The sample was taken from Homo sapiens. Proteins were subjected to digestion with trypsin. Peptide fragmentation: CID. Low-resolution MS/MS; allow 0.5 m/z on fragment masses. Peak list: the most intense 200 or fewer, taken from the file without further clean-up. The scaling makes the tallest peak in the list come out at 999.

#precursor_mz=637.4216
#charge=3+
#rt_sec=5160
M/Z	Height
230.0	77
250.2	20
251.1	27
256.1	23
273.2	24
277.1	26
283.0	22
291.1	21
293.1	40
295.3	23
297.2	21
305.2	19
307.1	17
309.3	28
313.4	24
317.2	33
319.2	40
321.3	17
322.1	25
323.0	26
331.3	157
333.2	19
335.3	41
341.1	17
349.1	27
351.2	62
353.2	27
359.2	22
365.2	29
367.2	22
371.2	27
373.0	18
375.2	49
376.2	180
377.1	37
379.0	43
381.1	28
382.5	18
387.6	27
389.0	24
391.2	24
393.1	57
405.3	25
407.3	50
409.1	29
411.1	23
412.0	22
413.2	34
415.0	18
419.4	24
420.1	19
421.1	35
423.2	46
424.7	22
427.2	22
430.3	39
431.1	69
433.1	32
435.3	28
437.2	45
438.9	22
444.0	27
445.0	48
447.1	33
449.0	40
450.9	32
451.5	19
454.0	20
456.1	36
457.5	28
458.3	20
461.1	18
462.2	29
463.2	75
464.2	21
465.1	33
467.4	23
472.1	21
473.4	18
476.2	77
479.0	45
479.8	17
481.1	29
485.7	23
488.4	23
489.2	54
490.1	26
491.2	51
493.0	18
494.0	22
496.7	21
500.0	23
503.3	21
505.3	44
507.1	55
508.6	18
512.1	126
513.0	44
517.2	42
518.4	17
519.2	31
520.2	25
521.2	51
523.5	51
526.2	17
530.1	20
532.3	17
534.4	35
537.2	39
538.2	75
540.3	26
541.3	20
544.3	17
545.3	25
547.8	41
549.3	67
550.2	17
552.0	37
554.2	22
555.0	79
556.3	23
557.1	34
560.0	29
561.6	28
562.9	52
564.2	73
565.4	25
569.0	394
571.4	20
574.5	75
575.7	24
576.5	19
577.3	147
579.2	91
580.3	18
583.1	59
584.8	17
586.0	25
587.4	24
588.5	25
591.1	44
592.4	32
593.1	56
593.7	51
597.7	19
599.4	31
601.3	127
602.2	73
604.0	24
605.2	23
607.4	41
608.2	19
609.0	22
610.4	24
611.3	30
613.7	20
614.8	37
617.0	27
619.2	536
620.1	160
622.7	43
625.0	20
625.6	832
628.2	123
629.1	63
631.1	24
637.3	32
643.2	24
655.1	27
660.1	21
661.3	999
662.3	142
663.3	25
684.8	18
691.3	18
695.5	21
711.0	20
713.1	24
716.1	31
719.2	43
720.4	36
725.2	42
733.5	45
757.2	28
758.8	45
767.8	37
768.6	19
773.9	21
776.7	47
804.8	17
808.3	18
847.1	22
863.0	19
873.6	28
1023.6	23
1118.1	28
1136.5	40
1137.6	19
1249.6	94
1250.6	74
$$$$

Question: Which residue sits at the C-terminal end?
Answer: Lysine [K].

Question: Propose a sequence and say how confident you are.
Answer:
* [TMT6plex]-IILFPPLLIPTSK[TMT6plex] | confident, 99%

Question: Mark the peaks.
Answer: 661.3: y4 | 625.6: b9^2 | 569.0: b8^2 | 376.2: y1 | 331.3: y4^2 | 662.3: y4 M+1 | 512.1: b7^2 | 1249.6: b9 | 463.2: y2 | 1250.6: b9 M+1 | 564.2: y3 | 377.1: y1 M+1 | 565.4: y3 M+1 | 1023.6: b7 | 464.2: y2 M+1

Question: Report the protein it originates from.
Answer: ATP synthase F(0) complex subunit a (MT-ATP6, P00846), residues 23 to 35.

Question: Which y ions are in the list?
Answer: y1, y2, y3 and y4.

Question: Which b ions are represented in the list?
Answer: b7, b8 and b9.